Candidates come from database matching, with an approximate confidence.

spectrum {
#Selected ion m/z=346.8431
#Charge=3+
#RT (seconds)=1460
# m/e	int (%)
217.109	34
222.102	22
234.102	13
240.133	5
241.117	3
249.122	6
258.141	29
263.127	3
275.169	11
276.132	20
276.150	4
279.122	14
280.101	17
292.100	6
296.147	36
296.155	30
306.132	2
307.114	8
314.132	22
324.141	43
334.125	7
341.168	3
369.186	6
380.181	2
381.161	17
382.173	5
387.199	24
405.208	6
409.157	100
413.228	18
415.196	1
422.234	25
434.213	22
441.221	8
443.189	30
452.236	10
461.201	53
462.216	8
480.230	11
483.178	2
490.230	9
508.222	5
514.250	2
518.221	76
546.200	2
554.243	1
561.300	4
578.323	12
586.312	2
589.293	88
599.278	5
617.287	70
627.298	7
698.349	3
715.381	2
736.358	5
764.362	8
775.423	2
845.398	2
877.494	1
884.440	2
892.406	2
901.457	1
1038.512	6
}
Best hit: HWHGVFQK (confidence 0.99)
Elemental formula: C50H67N15O10; Theoretical neutral mass: 1037.5195 Da; Error: -11.6 ppm; Intensity explained: 60%; Backbone bonds with an ion: 7 of 7; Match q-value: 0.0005; Protein: Laccase BP76 (A0A0S3AND7); Observed mass: 1037.507 Da; Cleavage: one end was not made by the enzyme; Residues the ladder does not order: none
Interpreted peaks: 275.17 -> y2; 422.23 -> y3; 578.32 -> y5; 715.38 -> y6; 901.46 -> y7; 324.14 -> b2; 461.20 -> b3; 518.22 -> b4; 617.29 -> b5; 764.36 -> b6; 892.41 -> b7; 258.14 -> y2-NH3; 405.21 -> y3-NH3; 561.30 -> y5-NH3; 698.35 -> y6-NH3; 884.44 -> y7-NH3; 306.13 -> b2-H2O; 443.19 -> b3-H2O; 222.10 -> b3-H2O^2; 599.28 -> b5-H2O; 296.15 -> a2; 589.29 -> a5; 736.36 -> a6; 341.17 -> precursor-NH3^3; 1038.51 -> precursor; 276.13 -> internal-FQ; 381.16 -> internal-WHG; 441.22 -> internal-HGVF; 480.23 -> internal-WHGV

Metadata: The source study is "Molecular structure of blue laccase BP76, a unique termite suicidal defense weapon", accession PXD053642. Species of origin: Neocapritermes taracua. Experimental condition: material: purified blue laccase BP76 protein; extract: LysC and trypsin digest. Cleaved with trypsin. The data come from timsTOF SCP.